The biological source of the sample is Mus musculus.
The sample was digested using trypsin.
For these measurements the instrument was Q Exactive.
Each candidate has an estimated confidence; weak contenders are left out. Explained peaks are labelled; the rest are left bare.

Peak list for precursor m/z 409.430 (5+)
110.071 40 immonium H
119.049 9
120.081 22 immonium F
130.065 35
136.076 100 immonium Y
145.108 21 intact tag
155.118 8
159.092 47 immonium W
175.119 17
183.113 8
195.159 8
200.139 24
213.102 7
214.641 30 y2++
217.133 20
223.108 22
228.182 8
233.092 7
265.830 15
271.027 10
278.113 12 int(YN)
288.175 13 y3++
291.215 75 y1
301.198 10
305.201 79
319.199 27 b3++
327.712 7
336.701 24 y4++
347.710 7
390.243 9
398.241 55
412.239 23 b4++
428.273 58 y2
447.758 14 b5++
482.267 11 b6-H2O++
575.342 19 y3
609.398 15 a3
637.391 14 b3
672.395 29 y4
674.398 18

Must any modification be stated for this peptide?
Yes. Mods: an iTRAQ 4-plex tag on the N-terminus, an iTRAQ 4-plex tag on K1 and an iTRAQ 4-plex tag on K13.

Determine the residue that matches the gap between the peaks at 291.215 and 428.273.
The peaks are 137.058 apart, matching histidine (H) with residue mass 137.059.

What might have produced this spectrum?
(itraq4)-K(itraq4)GYWASYNIPFHK(itraq4)
Posterior probability: 99%

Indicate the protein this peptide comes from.
Phospholipase B-like 1 (Plbd1, Q8VCI0), residues 396 to 408.